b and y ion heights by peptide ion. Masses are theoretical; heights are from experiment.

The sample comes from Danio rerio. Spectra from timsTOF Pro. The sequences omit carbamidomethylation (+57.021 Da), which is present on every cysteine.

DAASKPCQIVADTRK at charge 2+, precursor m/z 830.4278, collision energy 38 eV
m/z 404.26, i 100, assignment y3+
m/z 802.48, i 31, assignment y7+
m/z 730.32, i 31, assignment b7+
m/z 303.21, i 27, assignment y2+
m/z 971.46, i 26, assignment b9+
m/z 689.39, i 24, assignment y6+
m/z 1187.62, i 23, assignment y10+
m/z 858.38, i 22, assignment b8+
m/z 345.14, i 18, assignment b4+
m/z 473.24, i 18, assignment b5+
m/z 519.29, i 18, assignment y4+
m/z 1141.57, i 18, assignment b11+
m/z 1256.59, i 17, assignment b12+
m/z 570.29, i 14, assignment b6+
m/z 590.33, i 14, assignment y5+
m/z 258.11, i 6, assignment b3+
m/z 1070.53, i 6, assignment b10+
m/z 930.54, i 5, assignment y8+
m/z 1090.57, i 5, assignment y9+

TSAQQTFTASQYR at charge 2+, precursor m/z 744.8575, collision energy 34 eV
m/z 624.31, i 100, assignment y5+
m/z 973.47, i 59, assignment y8+
m/z 516.24, i 54, assignment b5+
m/z 725.36, i 47, assignment y6+
m/z 764.36, i 45, assignment b7+
m/z 553.27, i 44, assignment y4+
m/z 1101.53, i 37, assignment y9+
m/z 338.18, i 32, assignment y2+
m/z 260.12, i 27, assignment b3+
m/z 872.43, i 25, assignment y7+
m/z 388.18, i 24, assignment b4+
m/z 466.24, i 22, assignment y3+
m/z 617.29, i 22, assignment b6+
m/z 1229.59, i 9, assignment y10+
m/z 865.41, i 8, assignment b8+
m/z 1151.53, i 8, assignment b11+

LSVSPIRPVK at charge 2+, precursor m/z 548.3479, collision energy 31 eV
m/z 796.50, i 100, assignment y7+
m/z 709.47, i 91, assignment y6+
m/z 499.34, i 69, assignment y4+
m/z 895.57, i 43, assignment y8+
m/z 343.23, i 34, assignment y3+
m/z 612.42, i 31, assignment y5+
m/z 201.12, i 27, assignment b2+
m/z 982.60, i 27, assignment y9+
m/z 387.22, i 19, assignment b4+
m/z 597.36, i 15, assignment b6+
m/z 484.28, i 13, assignment b5+
m/z 753.46, i 13, assignment b7+
m/z 949.58, i 6, assignment b9+

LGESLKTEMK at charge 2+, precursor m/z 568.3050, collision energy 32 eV
m/z 636.34, i 100, assignment y5+
m/z 278.15, i 84, assignment y2+
m/z 749.42, i 83, assignment y6+
m/z 508.24, i 80, assignment y4+
m/z 387.19, i 66, assignment b4+
m/z 407.20, i 33, assignment y3+
m/z 965.50, i 31, assignment y8+
m/z 858.46, i 30, assignment b8+
m/z 300.16, i 29, assignment b3+
m/z 628.37, i 18, assignment b6+
m/z 500.27, i 17, assignment b5+
m/z 836.45, i 17, assignment y7+
m/z 1022.52, i 15, assignment y9+
m/z 729.41, i 10, assignment b7+
m/z 989.50, i 8, assignment b9+

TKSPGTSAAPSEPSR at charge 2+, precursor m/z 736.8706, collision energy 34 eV
m/z 1156.56, i 100, assignment y12+
m/z 317.18, i 40, assignment b3+
m/z 659.34, i 39, assignment b7+
m/z 230.15, i 38, assignment b2+
m/z 801.41, i 35, assignment b9+
m/z 743.37, i 29, assignment y7+
m/z 1059.51, i 26, assignment y11+
m/z 672.33, i 17, assignment y6+
m/z 359.20, i 14, assignment y3+
m/z 1114.54, i 12, assignment b12+

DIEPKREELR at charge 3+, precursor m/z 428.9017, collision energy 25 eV
m/z 464.27, i 100, assignment y7++
m/z 528.79, i 45, assignment y8++
m/z 288.20, i 34, assignment y2+
m/z 351.70, i 15, assignment y5++
m/z 417.25, i 12, assignment y3+
m/z 585.34, i 9, assignment y9++
m/z 702.39, i 6, assignment y5+
m/z 546.29, i 4, assignment y4+

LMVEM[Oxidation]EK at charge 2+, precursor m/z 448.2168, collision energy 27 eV
m/z 651.30, i 100, assignment y5+
m/z 552.23, i 51, assignment y4+
m/z 782.34, i 43, assignment y6+
m/z 423.19, i 37, assignment y3+
m/z 276.16, i 33, assignment y2+
m/z 245.13, i 22, assignment b2+
m/z 344.20, i 12, assignment b3+
m/z 620.28, i 8, assignment b5+
m/z 749.32, i 6, assignment b6+